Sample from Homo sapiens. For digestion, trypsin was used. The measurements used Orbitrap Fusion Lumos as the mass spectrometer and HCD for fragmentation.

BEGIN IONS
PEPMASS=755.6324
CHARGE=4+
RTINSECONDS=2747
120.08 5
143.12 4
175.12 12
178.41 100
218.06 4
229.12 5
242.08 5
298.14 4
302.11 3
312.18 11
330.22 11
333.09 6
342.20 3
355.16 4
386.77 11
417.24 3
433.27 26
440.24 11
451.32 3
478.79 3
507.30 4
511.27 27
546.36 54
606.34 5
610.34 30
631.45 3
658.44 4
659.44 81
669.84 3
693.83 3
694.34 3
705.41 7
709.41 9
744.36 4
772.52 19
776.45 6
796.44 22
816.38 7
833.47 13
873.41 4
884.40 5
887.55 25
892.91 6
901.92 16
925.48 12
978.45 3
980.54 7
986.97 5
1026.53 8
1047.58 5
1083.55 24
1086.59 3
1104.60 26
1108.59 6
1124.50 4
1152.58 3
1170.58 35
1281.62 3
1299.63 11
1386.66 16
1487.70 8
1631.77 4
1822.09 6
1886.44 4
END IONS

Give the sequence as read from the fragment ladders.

For precursor m/z 755.6324 and charge 4+: neutral mass 3018.500 Da.

Beginning at water plus a proton (19.018), read the y ions from the C-terminus:
y1 175.12: +156.10 = R
y2 312.18: +137.06 = H
y3 440.24: +128.06 = Q
y4 511.27: +71.03 = A
y5 610.34: +99.07 = V
y6 709.41: +99.07 = V
y7 796.44: +87.03 = S
y8 925.48: +129.04 = E
y9 1026.53: +101.05 = T
y10 1083.55: +57.02 = G
y11 1170.58: +87.03 = S
y12 1299.63: +129.05 = E
y13 1386.66: +87.03 = S
y14 1487.70: +101.04 = T
y16 1631.77: +144.07 = a gap (could be G + S, in either order)
What remains between the final y ion and the whole peptide (MH+)? 1387.74 = a gap, not read here

The b series is read from the N-terminus and starts from a proton (1.007):
b1 433.27: +432.26 = Q with the terminal +304.21
b2 546.36: +113.09 = L/I
b3 659.44: +113.08 = L/I
b4 772.52: +113.08 = L/I
b5 887.55: +115.03 = D
b6 1047.58: +160.03 = C(+57.02)
b7 1104.60: +57.02 = G

Given the precursor mass, the b ion at 1104.60 and the y ion at 1631.77 break bonds that are 284.15 apart: a gap (could be F + H, or Q + R, in either order)

Together the steps give [TMTpro]-QLLLDC[Carbamidomethyl]G{284.15}{144.07}TSESGTESVVAQHR, with each open stretch written as its mass. Read L as L or I.

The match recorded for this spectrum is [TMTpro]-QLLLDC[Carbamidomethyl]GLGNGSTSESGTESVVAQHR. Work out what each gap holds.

LGN weighs 284.148, for the gap of 284.15.
GS weighs 144.053, for the gap of 144.07.
Its calculated mass is 3018.500 Da, and the precursor gives 3018.500.

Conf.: high, 99%
Matched peaks: 175.12 (y1), 312.18 (y2), 440.24 (y3), 511.27 (y4), 610.34 (y5), 709.41 (y6), 796.44 (y7), 925.48 (y8), 1026.53 (y9), 1083.55 (y10), 1170.58 (y11), 1299.63 (y12), 1386.66 (y13), 693.83 (y13²⁺), 1487.70 (y14), 744.36 (y14²⁺), 1631.77 (y16), 816.38 (y16²⁺), 873.41 (y17²⁺), 901.92 (y18²⁺), 986.97 (y20²⁺), 1124.50 (y22²⁺), 433.27 (b1), 546.36 (b2), 659.44 (b3), 772.52 (b4), 887.55 (b5), 1047.58 (b6), 1104.60 (b7), 1152.58 (y11-H2O), 1281.62 (y12-H2O), 892.91 (y18-H2O²⁺), 978.45 (y20-NH3²⁺), 1086.59 (b7-H2O), 631.45 (a3), 218.06 (int C[Carbamidomethyl]G), 229.12 (int LD), 333.09 (int DC[Carbamidomethyl]G), 342.20 (int LLD), 694.34 (y13²⁺ isotope)